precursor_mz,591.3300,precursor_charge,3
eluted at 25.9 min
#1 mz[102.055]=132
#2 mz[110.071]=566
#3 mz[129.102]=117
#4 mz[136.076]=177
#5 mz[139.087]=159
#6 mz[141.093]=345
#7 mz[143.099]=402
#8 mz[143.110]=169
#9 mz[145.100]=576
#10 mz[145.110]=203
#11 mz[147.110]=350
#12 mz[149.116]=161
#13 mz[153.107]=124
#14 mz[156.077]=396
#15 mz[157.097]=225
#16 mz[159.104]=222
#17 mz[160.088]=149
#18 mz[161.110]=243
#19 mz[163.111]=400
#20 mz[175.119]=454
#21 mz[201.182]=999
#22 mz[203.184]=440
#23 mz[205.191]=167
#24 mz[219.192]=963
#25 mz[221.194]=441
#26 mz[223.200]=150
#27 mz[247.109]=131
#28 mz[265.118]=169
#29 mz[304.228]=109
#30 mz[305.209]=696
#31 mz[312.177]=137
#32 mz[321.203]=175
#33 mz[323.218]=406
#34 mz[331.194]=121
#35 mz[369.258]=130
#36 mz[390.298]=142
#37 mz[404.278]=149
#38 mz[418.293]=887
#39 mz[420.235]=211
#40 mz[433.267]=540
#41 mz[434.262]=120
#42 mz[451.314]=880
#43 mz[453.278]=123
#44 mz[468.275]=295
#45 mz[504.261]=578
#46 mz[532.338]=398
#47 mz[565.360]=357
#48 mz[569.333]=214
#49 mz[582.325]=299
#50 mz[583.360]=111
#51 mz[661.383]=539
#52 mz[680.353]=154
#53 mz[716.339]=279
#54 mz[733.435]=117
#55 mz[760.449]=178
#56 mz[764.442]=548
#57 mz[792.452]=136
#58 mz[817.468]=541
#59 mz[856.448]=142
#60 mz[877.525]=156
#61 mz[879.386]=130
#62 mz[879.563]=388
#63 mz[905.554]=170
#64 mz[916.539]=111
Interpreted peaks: imm. E = 102.055, b1 = 433.267, y1 = 451.314, b2 = 532.338, y2 = 565.360, b3 = 661.383, b4 = 760.449, y5-64 = 792.452, b5 = 817.468, y5 = 856.448, b6 = 916.539
Ranked matches: {"(itraq8)-QVEVGVGSM(ox)NK(itraq8)": "near certain"}
Modified residues: an iTRAQ 8-plex tag on the N-terminus, oxidation on M9 and an iTRAQ 8-plex tag on K11; Molecular formula: C61[13C]14H130N20[15N]2O24S; Monoisotopic mass: 1770.9759 Da; Error: -4.4 ppm; Explained intensity: 20%; Bond coverage: 8 of 10; Protein: Gelsolin (C7M84_011321, A0A3R7MUZ7); Protein positions: 137-147; Organism: Penaeus vannamei

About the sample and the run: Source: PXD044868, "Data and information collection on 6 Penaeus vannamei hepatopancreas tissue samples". The sample derives from Penaeus vannamei. Protease: trypsin. Tandem mass spectra were obtained on Q Exactive HF.